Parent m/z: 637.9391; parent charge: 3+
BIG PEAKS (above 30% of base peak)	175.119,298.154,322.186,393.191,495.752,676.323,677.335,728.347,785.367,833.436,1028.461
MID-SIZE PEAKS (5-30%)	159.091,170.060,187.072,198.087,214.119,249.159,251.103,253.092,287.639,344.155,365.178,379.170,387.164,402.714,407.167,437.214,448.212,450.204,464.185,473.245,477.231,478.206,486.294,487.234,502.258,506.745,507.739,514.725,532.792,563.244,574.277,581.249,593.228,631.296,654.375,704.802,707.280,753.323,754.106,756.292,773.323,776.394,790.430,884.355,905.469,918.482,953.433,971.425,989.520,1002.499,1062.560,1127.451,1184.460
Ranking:
#1 DGPHADYQGGEGPGHDFR (confidence 99%)
Monoisotopic mass: 1910.7932 Da
Precursor error: +1.2 ppm
From protein: RNA binding motif protein 6 (Rbm6, A0A8I6A326)
Organism: Rattus norvegicus
Precursor neutral mass: 1910.795 Da
What each peak is:
m/z 175.12: y1+
m/z 187.07: internal-AD
m/z 253.09: internal-HD
m/z 287.64: y4++
m/z 322.19: y2+
m/z 379.17: a4+
m/z 393.19: y7++
m/z 407.17: b4+
m/z 437.21: y3+
m/z 478.21: b5+
m/z 514.73: y10++
m/z 574.28: y4+
m/z 593.23: b6+
m/z 631.30: y5+
m/z 728.35: y6+
m/z 753.32: y14++
m/z 756.29: b7+
m/z 785.37: y7+
m/z 884.36: b8+
m/z 953.43: y9-H2O+
m/z 971.43: y9+
m/z 1028.46: y10+
m/z 1127.45: b11+
m/z 1184.46: b12+
Probably mixed in: GTGAAQLTVNSEK, charge 2, m/z 638.33; its peaks: y4+ 477.23, y7+ 790.43, y8+ 918.48, y9+ 989.52

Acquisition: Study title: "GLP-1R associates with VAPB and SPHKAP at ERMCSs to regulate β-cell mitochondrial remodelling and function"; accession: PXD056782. Sample: Rattus norvegicus. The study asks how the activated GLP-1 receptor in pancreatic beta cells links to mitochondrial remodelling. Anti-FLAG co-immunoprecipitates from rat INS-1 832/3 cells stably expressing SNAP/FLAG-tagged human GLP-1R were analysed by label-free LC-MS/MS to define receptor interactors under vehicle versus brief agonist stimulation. Recorded for this sample: material: beta cell line (insulinoma cells); extract: anti-FLAG co-immunoprecipitate, on-bead tryptic digest. Digestion protease: trypsin. Data were collected with HCD fragmentation on Q Exactive.